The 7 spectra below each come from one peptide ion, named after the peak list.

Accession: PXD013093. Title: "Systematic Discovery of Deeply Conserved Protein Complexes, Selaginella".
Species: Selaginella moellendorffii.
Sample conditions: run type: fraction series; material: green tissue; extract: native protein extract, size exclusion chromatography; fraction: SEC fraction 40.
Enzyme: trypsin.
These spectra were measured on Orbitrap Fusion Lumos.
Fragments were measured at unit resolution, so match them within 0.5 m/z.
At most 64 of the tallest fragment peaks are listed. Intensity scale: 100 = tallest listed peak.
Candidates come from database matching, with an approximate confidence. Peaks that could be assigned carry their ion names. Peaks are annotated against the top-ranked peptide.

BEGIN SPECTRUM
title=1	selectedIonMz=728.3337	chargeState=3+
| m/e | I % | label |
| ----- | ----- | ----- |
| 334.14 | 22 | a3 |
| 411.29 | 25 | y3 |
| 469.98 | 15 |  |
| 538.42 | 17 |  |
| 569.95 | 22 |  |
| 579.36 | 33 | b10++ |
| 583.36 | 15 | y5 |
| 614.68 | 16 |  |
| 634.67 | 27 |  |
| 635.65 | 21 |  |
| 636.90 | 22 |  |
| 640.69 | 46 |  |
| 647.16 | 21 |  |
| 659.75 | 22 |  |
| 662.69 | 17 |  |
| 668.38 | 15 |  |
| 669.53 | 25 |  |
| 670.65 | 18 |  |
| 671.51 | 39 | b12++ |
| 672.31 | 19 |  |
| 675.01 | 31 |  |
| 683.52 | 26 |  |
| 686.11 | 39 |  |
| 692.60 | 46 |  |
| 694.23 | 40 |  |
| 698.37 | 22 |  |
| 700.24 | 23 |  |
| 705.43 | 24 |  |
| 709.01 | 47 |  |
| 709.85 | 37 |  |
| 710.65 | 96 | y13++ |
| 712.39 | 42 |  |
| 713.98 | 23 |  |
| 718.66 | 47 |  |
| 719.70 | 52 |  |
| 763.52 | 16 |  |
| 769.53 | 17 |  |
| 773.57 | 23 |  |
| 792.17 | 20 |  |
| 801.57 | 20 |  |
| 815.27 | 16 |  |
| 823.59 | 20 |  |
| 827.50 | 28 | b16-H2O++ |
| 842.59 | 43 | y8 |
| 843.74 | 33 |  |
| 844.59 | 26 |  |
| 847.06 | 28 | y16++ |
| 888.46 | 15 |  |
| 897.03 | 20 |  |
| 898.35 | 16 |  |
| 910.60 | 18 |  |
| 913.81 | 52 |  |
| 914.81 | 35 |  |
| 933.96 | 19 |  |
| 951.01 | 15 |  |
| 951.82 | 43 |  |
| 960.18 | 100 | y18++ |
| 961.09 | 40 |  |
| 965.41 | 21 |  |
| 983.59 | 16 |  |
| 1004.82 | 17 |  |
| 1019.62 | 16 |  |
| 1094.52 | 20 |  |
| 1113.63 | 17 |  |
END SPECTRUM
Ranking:
- TYPEDSAVM[Oxidation]FLADGSATYTK (high, 90%)
Bonds covered: 7 of 19

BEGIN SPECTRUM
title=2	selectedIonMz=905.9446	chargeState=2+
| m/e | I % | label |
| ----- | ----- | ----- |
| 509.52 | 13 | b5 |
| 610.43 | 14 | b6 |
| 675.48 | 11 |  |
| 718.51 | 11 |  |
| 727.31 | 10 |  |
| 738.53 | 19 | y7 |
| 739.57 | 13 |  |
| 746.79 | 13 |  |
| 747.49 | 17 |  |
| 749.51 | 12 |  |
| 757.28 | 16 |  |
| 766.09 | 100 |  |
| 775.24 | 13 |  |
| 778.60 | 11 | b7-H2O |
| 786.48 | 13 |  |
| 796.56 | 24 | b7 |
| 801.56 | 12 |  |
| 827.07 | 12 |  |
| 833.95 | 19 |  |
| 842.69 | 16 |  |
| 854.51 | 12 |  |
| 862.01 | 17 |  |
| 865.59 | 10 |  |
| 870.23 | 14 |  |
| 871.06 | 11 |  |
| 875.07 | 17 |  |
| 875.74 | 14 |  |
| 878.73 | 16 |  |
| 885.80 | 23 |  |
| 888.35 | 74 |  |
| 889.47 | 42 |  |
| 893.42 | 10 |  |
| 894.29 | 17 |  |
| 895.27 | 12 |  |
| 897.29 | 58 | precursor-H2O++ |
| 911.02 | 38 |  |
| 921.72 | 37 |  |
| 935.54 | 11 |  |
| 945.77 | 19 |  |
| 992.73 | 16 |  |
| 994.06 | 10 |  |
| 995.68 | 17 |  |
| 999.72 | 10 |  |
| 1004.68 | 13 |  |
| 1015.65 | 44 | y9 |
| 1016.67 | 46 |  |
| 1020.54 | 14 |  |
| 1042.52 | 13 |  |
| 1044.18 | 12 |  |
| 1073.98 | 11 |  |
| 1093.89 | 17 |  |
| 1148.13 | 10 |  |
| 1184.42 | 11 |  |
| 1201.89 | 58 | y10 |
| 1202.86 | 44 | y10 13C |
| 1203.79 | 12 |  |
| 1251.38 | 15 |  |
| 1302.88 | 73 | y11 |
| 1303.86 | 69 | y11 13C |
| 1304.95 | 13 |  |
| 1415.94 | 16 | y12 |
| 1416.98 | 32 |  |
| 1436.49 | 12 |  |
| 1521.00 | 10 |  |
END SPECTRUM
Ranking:
- GPLQLTWNYNYDAAGK (high, 90%)
Bonds covered: 5 of 15

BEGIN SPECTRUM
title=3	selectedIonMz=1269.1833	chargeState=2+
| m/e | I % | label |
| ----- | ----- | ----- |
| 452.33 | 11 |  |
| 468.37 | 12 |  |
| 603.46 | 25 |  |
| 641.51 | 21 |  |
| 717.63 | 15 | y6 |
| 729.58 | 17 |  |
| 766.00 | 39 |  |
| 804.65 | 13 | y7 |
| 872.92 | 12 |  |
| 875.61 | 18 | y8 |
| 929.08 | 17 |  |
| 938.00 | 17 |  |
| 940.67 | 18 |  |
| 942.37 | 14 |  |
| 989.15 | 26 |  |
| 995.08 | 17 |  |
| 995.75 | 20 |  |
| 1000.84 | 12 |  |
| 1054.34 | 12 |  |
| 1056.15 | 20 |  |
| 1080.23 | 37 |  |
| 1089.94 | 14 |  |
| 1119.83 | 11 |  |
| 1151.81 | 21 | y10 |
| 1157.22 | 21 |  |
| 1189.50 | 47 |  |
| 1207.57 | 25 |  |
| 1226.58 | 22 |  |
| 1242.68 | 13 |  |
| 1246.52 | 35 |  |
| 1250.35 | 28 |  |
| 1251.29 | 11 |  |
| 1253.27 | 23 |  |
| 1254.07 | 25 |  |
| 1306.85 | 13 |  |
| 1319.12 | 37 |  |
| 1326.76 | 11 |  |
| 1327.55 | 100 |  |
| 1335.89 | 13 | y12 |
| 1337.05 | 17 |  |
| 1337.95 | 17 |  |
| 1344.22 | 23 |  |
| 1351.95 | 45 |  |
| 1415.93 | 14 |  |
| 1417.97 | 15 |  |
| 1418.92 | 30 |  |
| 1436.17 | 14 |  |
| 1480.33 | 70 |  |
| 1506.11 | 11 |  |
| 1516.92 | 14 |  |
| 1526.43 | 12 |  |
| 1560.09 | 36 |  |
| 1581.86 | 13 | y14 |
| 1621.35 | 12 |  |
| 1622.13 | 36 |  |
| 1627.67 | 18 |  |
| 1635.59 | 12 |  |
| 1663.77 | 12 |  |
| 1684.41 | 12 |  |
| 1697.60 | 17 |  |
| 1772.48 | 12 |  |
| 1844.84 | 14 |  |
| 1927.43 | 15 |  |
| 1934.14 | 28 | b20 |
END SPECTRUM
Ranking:
- IVTAAGVSSGIDMAIYLASIITNEK (high, 90%)
Bonds covered: 7 of 24

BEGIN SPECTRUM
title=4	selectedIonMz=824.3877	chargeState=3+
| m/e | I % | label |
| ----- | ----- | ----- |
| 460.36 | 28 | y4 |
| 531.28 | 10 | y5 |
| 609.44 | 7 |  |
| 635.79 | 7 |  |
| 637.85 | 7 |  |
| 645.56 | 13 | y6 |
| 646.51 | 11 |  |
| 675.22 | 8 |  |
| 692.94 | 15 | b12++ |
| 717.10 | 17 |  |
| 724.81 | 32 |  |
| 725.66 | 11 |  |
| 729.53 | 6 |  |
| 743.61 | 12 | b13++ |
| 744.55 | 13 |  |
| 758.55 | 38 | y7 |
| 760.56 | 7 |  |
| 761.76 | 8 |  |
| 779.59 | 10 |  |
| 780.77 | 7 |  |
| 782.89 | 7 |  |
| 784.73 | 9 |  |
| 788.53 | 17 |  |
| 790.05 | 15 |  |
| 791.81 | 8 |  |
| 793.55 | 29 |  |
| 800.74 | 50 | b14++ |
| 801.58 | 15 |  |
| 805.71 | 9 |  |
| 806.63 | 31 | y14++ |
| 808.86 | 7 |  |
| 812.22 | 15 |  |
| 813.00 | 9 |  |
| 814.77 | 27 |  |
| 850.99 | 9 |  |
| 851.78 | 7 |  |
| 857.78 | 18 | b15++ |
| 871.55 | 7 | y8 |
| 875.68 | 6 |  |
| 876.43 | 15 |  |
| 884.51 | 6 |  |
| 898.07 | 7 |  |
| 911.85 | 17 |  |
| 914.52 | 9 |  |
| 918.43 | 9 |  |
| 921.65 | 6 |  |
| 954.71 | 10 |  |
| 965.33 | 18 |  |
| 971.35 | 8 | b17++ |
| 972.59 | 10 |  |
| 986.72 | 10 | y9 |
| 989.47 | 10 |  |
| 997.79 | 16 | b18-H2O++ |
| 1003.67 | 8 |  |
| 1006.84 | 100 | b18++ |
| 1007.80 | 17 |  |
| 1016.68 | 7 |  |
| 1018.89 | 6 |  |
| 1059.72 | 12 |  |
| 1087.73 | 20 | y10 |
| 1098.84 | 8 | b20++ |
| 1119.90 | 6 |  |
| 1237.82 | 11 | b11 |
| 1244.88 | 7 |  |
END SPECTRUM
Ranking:
- SGSELEKEDDFFTDIINAPSEK (high, 90%)
Bonds covered: 10 of 21

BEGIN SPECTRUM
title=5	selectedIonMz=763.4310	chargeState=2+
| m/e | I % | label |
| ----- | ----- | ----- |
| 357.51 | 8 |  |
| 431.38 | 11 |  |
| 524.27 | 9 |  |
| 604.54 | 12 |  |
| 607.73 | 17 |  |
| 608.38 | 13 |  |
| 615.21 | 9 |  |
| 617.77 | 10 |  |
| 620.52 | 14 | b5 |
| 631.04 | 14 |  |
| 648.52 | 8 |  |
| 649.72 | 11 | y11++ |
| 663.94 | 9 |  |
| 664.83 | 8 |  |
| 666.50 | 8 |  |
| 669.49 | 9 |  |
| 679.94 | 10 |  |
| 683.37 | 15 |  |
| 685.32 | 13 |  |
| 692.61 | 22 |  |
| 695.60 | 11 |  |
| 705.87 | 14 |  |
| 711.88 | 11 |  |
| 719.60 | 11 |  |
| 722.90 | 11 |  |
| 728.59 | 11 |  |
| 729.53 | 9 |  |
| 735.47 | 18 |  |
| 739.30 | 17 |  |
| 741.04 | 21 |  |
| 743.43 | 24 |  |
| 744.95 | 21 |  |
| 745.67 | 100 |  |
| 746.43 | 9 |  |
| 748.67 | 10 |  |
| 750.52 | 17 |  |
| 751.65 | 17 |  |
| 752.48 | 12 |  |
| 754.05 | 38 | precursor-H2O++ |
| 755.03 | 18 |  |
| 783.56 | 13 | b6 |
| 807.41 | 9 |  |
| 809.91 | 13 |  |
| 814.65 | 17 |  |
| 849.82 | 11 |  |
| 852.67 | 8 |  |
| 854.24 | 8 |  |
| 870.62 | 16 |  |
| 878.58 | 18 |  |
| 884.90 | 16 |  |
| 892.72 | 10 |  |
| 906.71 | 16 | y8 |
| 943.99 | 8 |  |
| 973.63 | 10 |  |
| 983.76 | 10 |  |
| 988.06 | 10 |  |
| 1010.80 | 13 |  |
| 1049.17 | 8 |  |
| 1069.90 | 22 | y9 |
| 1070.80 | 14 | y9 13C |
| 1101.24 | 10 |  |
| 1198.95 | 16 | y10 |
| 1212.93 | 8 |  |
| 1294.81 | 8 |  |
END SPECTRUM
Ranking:
- VEVEYYGTLVLLK (high, 90%)
Bonds covered: 5 of 12

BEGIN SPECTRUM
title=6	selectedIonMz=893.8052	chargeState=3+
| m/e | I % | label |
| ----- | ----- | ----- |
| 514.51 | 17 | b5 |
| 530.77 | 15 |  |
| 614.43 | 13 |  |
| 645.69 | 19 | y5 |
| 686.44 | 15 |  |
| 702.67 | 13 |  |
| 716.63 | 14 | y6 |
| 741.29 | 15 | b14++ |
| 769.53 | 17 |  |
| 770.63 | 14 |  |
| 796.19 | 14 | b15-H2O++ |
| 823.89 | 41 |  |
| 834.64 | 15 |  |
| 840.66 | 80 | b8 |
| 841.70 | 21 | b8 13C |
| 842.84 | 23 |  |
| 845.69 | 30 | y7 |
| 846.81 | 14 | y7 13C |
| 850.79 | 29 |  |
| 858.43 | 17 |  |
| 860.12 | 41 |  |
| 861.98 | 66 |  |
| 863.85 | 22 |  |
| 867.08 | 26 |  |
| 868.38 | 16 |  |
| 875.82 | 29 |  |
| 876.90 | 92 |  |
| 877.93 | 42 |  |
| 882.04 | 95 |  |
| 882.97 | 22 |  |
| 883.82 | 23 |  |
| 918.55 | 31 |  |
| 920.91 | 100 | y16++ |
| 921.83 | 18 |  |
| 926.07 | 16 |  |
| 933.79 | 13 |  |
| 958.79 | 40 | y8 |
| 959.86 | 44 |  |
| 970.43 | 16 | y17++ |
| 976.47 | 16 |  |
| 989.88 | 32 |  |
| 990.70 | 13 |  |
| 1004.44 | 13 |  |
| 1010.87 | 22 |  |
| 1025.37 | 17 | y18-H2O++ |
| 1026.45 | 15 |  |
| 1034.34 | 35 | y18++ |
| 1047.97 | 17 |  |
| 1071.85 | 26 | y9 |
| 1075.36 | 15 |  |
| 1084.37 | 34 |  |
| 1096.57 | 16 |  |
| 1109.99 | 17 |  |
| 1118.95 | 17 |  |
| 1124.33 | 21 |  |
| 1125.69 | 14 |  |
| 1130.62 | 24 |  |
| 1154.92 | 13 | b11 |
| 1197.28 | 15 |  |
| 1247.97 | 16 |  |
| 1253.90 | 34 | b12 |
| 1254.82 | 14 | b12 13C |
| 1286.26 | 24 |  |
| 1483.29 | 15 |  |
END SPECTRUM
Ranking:
- AVEDVVQVGQEVQVQILEADLQNR (very high, 99%)
Bonds covered: 12 of 23

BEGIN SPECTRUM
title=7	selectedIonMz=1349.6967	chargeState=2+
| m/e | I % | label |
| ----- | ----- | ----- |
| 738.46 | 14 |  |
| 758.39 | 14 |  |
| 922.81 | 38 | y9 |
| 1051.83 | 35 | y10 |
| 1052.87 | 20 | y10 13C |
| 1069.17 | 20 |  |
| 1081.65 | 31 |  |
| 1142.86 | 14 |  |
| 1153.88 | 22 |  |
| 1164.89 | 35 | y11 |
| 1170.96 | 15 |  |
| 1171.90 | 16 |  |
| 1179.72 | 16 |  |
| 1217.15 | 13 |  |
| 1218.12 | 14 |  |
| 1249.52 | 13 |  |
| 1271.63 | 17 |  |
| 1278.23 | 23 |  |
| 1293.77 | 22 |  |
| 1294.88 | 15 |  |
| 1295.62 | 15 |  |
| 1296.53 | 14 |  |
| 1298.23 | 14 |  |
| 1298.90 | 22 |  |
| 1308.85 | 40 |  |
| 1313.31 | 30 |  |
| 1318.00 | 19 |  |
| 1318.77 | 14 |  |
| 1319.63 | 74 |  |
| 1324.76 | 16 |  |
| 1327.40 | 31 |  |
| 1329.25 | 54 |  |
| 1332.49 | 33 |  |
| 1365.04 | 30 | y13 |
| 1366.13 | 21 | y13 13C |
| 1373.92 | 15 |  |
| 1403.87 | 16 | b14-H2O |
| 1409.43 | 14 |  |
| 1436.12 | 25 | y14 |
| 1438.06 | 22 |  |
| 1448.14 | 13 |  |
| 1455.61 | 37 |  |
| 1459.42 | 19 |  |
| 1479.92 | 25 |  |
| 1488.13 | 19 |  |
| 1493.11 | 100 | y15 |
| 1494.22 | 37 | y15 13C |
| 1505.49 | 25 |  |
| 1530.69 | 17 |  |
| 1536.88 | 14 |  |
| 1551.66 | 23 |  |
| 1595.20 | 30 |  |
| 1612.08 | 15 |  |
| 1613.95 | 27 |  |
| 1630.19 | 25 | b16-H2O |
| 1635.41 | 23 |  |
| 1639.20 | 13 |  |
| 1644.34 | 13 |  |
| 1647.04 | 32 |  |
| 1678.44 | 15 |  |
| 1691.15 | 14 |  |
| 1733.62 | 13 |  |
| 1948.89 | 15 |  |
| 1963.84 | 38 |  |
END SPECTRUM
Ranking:
- VTILDESSM[Oxidation]TIGASLIEGGYLGSQLK (high, 90%)
Bonds covered: 6 of 25